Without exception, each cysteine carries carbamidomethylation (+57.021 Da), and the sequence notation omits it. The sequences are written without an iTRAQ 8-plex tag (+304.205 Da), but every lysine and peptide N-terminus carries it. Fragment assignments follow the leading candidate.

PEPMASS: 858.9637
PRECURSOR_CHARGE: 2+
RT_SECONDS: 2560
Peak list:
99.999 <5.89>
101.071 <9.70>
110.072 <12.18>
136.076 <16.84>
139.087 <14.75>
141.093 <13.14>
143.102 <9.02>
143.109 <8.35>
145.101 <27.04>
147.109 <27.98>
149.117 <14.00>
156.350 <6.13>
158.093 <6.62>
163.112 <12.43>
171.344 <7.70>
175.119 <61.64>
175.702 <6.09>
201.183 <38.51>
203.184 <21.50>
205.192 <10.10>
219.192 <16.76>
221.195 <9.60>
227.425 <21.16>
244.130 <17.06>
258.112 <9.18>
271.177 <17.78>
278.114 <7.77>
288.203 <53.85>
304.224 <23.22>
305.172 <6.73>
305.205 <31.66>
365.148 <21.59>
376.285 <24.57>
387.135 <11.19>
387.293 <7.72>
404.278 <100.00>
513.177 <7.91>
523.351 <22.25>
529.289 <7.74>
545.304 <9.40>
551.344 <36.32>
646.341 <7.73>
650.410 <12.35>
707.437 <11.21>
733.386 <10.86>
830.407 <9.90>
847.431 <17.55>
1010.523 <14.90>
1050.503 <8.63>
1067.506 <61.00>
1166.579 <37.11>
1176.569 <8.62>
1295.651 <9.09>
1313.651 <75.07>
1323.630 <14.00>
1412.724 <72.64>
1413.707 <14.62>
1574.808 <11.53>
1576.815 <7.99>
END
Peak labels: Y immonium 136.076 | y1-NH3 158.093 | y1 175.119 | y2-NH3 271.177 | YN internal 278.114 | y2 288.203 | YNS internal 365.148 | a1 376.285 | b1 404.278 | a2 523.351 | y5 545.304 | b2 551.344 | y6 646.341 | b3 650.410 | b4 707.437 | y7 733.386 | y8-NH3 830.407 | y8 847.431 | y10-NH3 1050.503 | y10 1067.506 | y11 1166.579 | y12-H2O 1295.651 | y12 1313.651 | b11-NH3 1412.724
Top candidate: VFVGYNSTGAELR
Probability: 99%
Modifications: only the fixed ones; Formula: C70[13C]7H121N20[15N]O23; Monoisotopic mass: 1715.9149 Da; Error: -1.2 ppm; Intensity explained: 59%; Bond coverage: 10 of 12; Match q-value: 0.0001; Stretches of unproven order: G9-E11

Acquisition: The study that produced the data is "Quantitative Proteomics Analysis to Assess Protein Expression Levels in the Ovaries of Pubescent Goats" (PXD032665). Source organism: Capra hircus. Conditions of this sample: strain: Anhui white goat; material: ovary; itraq mix: prepubertal and pubertal ovaries. Digested with trypsin. Spectra were acquired on Q Exactive HF.